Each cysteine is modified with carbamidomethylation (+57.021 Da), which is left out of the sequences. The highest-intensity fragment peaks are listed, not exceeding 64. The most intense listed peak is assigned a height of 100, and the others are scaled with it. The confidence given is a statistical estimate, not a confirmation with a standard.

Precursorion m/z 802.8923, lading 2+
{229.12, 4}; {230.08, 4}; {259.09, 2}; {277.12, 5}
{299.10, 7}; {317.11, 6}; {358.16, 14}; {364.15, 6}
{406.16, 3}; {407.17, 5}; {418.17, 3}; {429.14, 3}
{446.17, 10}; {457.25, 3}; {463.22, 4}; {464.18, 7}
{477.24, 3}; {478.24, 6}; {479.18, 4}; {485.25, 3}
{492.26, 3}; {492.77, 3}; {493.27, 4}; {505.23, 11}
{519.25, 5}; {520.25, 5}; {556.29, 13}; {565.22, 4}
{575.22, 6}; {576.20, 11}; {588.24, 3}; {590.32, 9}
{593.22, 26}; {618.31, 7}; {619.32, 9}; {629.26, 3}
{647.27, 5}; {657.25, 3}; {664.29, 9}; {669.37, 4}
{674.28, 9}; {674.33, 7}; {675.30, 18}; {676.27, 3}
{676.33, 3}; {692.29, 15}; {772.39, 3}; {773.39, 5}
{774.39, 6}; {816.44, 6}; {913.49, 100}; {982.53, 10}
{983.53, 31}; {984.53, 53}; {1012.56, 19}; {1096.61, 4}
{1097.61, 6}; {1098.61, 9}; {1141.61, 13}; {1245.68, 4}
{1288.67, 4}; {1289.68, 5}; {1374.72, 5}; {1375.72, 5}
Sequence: NDSFEVPFIAFYR
Chance of being right: 99%
Modified residues: none
Chemical formula: C77H105N17O21
Theoretical neutral mass: 1603.7671 Da
Mass error: +1.8 ppm
Matched intensity: 51%
Bonds covered: 9 of 12
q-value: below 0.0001
Neutral mass: 1603.770 Da
Residues whose order the peaks leave open: N1-D2, F11-R13
Assigned peaks: {"int. EV": 229.12, "b2": 230.08, "int. FE": 277.12, "b3-H2O": 299.10, "b3": 317.11, "int. SFE": 364.15, "b4-H2O": 446.17, "y7(2+)": 457.25, "int. SFEV": 463.22, "b4": 464.18, "int. DSFE": 479.18, "y3": 485.25, "y4": 556.29, "b5-H2O": 575.22, "b5-NH3": 576.20, "b5": 593.22, "a6": 664.29, "y5": 669.37, "b6-H2O": 674.28, "b6": 692.29, "y6": 816.44, "y7": 913.49, "y8": 1012.56, "y9": 1141.61, "y10": 1288.67, "y10 13C": 1289.68}

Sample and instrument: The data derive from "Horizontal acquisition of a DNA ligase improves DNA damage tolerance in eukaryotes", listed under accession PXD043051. Species of origin: Adineta vaga. Experimental condition: material: whole animal soluble protein extract. For digestion, trypsin was used. Instrument used: timsTOF Pro.